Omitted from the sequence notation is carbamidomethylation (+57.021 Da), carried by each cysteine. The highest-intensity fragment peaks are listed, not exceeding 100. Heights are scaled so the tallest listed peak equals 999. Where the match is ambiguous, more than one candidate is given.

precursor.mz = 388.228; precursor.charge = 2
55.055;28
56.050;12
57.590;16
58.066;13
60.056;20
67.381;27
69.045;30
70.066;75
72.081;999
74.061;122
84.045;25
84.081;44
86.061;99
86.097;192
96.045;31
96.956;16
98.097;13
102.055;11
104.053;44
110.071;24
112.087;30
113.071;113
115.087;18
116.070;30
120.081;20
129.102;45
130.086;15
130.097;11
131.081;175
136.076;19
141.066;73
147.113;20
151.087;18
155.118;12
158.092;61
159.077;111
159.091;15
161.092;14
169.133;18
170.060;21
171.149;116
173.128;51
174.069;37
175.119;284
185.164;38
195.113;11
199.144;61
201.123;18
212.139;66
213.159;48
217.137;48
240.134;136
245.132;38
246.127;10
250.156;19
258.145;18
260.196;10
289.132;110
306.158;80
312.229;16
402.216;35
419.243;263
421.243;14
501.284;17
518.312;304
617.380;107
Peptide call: GTVVLMR
Est. probability: 0.98
Modified residues: none | Elemental formula: C33H62N10O9S | Monoisotopic mass: 774.4422 Da | Backbone bonds with an ion: 5 of 6 | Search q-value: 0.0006 | Order not shown by the fragments: G1-T2
Interpreted peaks: 175.12 = y1 | 306.16 = y2 | 419.24 = y3 | 518.31 = y4 | 617.38 = y5 | 159.08 = b2 | 258.15 = b3 | 158.09 = y1-NH3 | 289.13 = y2-NH3 | 402.22 = y3-NH3 | 501.28 = y4-NH3 | 141.07 = b2-H2O | 240.13 = b3-H2O | 131.08 = a2 | 171.15 = internal VV-CO | 173.13 = internal TV-CO | 185.16 = internal VL-CO | 199.14 = internal VV | 201.12 = internal TV | 213.16 = internal VL | 217.14 = internal LM-CO | 245.13 = internal LM | 312.23 = internal VVL | 72.08 = imm. V | 74.06 = imm. T | 86.10 = imm. L/I | 104.05 = imm. M | 112.09 = imm. R-NH3

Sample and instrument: Proteolysis: trypsin. The spectra were recorded with HCD fragmentation.